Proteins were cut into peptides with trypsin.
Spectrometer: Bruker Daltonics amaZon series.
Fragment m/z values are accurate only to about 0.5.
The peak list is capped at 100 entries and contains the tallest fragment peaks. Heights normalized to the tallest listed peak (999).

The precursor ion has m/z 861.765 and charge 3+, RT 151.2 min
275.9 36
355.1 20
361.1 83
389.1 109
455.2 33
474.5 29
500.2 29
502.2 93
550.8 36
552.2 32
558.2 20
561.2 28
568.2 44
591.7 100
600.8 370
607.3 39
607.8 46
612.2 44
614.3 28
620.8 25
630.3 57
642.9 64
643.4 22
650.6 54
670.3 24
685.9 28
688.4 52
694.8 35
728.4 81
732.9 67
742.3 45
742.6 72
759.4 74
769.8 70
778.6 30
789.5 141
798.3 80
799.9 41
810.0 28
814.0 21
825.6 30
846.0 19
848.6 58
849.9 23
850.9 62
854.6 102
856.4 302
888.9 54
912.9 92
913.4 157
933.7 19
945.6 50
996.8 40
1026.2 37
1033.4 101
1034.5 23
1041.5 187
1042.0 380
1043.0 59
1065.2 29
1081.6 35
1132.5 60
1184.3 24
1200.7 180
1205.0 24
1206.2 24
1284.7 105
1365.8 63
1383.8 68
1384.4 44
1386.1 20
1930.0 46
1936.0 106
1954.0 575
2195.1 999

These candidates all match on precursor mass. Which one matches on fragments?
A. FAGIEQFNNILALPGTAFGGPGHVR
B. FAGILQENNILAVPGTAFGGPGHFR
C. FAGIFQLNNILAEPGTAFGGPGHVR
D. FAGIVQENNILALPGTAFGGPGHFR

The answer is B.

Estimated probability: 99%
Interpreted peaks: 2195.1 = y21+ | 1954.0 = y19+ | 1042.0 = y20++ | 600.8 = y12++ | 1200.7 = y12+ | 913.4 = y18++ | 789.5 = y23+++ | 389.1 = b4+ | 1936.0 = y19-H2O+ | 1284.7 = b12+ | 591.7 = y12-H2O++ | 502.2 = b5+ | 361.1 = a4+ | 759.4 = b7+ | 742.6 = y15++ | 1383.8 = b13+ | 642.9 = b12++ | 1365.8 = b13-H2O+ | 630.3 = b6+ | 650.6 = y13++ | 552.2 = y11++ | 685.9 = y14++ | 670.3 = y6+